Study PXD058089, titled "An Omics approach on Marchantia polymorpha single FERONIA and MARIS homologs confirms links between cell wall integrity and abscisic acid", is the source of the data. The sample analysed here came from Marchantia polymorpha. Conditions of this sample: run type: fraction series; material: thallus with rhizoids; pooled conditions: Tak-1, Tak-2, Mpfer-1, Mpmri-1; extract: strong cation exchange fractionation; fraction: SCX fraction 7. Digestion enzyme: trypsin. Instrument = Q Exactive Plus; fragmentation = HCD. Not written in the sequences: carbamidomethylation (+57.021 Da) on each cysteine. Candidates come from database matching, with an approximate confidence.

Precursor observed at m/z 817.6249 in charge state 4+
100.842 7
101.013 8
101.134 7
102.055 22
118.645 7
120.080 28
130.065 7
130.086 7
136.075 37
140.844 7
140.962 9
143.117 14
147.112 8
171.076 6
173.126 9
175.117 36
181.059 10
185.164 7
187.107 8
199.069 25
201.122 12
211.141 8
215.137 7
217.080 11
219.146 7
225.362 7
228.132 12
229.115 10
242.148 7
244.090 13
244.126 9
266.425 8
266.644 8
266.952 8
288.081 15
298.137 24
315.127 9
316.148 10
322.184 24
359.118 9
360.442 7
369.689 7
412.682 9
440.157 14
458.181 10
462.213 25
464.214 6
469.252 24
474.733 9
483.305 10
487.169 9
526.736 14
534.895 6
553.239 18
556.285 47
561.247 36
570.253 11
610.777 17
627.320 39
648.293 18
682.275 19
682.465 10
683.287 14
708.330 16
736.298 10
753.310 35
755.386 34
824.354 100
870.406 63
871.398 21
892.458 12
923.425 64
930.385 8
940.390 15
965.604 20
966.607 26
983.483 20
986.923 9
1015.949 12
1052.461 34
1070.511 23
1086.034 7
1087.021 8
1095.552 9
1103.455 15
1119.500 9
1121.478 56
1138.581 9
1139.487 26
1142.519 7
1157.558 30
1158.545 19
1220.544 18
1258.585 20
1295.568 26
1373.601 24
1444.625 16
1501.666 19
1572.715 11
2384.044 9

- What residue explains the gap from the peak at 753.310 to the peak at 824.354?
  Observed 71.044, residue mass 71.037, matched to alanine (A).

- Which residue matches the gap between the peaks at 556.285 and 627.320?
  The distance between the peaks is 71.035, which fits the residue mass of alanine (A), 71.037.

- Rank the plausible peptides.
  [Acetyl]-MEHIEAAVESVGLGDDAGADTSSLDQASFFR, confident

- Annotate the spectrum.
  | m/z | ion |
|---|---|
| 102.055 | immonium E |
| 120.080 | immonium F |
| 173.126 | int SL-CO |
| 175.117 | y1 |
| 187.107 | int SV |
| 199.069 | int ES-H2O |
| 201.122 | int SL |
| 217.080 | int ES |
| 228.132 | int GLG |
| 229.115 | int VE |
| 242.148 | int AAV |
| 244.090 | int DQ |
| 244.126 | int SVG |
| 288.081 | int GDD |
| 298.137 | int VES-H2O |
| 315.127 | int DQA |
| 316.148 | int VES |
| 322.184 | y2 |
| 359.118 | int GDDA |
| 412.682 | b7++ |
| 440.157 | b3 |
| 462.213 | b8++ |
| 469.252 | y3 |
| 526.736 | b9++ |
| 553.239 | b4 |
| 556.285 | y4 |
| 561.247 | b10-H2O++ |
| 570.253 | b10++ |
| 610.777 | b11-H2O++ |
| 627.320 | y5 |
| 648.293 | b12++ |
| 682.275 | b5 |
| 753.310 | b6 |
| 755.386 | y6 |
| 824.354 | b7 |
| 870.406 | y7 |
| 923.425 | b8 |
| 930.385 | y18++ |
| 983.483 | y8 |
| 986.923 | y19++ |
| 1052.461 | b9 |
| 1070.511 | y9 |
| 1121.478 | b10-H2O |
| 1139.487 | b10 |
| 1157.558 | y10 |
| 1220.544 | b11-H2O |
| 1258.585 | y11 |
| 1295.568 | b12 |
| 1373.601 | y12 |
| 1501.666 | y14 |
| 1572.715 | y15 |

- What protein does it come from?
  BTB domain-containing protein (AXG93_773s1250, A0A176WCP3), residues 1 to 31; the same sequence is also encoded elsewhere (other genes: 1).